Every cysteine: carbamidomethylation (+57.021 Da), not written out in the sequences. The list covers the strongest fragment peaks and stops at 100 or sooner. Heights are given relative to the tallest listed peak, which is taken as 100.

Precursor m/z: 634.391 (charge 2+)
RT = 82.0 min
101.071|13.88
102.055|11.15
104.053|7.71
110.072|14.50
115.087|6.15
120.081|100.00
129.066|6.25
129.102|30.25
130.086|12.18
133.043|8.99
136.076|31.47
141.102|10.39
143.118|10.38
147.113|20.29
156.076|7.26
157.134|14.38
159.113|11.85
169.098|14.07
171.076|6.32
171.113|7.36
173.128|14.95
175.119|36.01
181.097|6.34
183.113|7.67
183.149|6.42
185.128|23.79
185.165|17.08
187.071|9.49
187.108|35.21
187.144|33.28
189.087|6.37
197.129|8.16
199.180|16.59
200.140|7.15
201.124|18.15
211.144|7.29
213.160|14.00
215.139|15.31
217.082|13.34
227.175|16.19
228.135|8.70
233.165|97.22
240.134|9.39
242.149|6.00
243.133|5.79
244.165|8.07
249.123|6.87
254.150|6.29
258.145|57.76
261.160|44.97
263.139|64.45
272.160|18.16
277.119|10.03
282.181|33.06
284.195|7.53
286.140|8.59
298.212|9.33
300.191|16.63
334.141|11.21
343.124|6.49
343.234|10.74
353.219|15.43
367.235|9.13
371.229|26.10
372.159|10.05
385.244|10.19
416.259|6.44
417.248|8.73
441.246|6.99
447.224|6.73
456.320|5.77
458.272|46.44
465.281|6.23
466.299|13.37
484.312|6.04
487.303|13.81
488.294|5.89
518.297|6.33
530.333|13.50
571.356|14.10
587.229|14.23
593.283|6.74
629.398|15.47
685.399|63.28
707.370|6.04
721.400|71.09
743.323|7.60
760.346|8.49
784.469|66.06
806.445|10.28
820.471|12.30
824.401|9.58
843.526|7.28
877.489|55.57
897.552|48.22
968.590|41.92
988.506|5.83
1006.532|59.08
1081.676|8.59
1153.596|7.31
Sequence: VSIALVNLPSVR
Probability: 0.99
Other contenders: -
Modifications: none | Molecular formula: C57H102N16O16 | Calculated mass: 1266.7660 Da | Matched intensity: 31% | Backbone bonds with an ion: 8 of 11 | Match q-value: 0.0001 | Source protein: Uncharacterized protein (GL50803_006139, A8BRG1) | Location: 535-546 | Measured neutral mass: 1266.767 Da
Fragment matches: [(175.119, "y(1)"), (458.272, "y(4)"), (571.356, "y(5)"), (685.399, "y(6)"), (784.469, "y(7)"), (897.552, "y(8)"), (968.590, "y(9)"), (1081.676, "y(10)"), (187.108, "b(2)"), (300.191, "b(3)"), (371.229, "b(4)"), (484.312, "b(5)"), (441.246, "y(4)-NH3"), (169.098, "b(2)-H2O"), (282.181, "b(3)-H2O"), (353.219, "b(4)-H2O"), (466.299, "b(5)-H2O"), (159.113, "a(2)"), (343.234, "a(4)"), (456.320, "a(5)"), (254.150, "internal-SIA-H2O"), (272.160, "internal-SIA"), (284.195, "internal-ALV"), (298.212, "internal-IAL"), (385.244, "internal-SIAL")]
Probable co-eluting peptide: LFEGVSFAQIR, charge 2, m/z 633.85; its peaks: b(2) 261.160, y(3) 416.259, b(4) 447.224, y(4) 487.303, y(6) 721.400, y(7) 820.471, y(8) 877.489, y(9) 1006.532, y(10) 1153.596

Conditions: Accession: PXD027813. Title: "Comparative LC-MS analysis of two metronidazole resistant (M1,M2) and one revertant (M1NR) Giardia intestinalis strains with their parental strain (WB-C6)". The analysed material came from Giardia lamblia ATCC 50803. Recorded for this sample: material: trophozoite cells; medium: TYI-S-33; strain: WB-C6; genotype: parental, metronidazole sensitive. Peptides were produced with trypsin as the protease. Fragment spectra were generated by HCD and measured on Q Exactive Plus.